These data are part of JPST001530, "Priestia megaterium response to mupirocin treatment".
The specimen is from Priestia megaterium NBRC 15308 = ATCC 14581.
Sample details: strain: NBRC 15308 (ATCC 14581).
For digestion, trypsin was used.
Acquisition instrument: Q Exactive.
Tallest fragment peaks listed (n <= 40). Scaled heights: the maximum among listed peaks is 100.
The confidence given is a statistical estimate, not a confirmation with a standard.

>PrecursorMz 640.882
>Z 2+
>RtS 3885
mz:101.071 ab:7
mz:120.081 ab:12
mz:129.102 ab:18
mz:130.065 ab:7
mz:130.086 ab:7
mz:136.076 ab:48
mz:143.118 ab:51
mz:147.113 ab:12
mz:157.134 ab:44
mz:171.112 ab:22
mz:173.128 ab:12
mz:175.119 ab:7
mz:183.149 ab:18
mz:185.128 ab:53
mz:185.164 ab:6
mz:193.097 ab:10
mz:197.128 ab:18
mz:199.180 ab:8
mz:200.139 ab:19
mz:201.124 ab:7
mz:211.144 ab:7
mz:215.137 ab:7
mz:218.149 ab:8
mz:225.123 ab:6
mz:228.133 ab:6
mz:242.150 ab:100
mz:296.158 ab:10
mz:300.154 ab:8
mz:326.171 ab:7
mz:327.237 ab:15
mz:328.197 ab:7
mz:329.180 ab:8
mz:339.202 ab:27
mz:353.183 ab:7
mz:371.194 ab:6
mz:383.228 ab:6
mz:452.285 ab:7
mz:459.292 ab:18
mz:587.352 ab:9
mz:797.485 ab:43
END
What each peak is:
101.071 → imm. Q
129.102 → y1-H2O
130.086 → y1-NH3
143.118 → int. GL-CO
147.113 → y1
157.134 → a2
171.112 → int. GL
183.149 → int. PI-CO
185.128 → b2
200.139 → y2-H2O
201.124 → y2-NH3
211.144 → int. PI
218.149 → y2
242.150 → b3
300.154 → int. GLE
328.197 → y3-H2O
329.180 → y3-NH3
339.202 → int. PIQ
371.194 → int. AGLE
452.285 → int. PIQL
459.292 → y4
587.352 → y5
797.485 → y7
Best hit: LAGLEPIQLQAK
Certainty: 99%
PTMs: none
Bond coverage: 7 of 11
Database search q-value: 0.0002
Protein match: Histidine ammonia-lyase (hutH, A0A0B6AVK9)
Location: 177-188
Organism: Priestia megaterium
Neutral mass: 1279.749 Da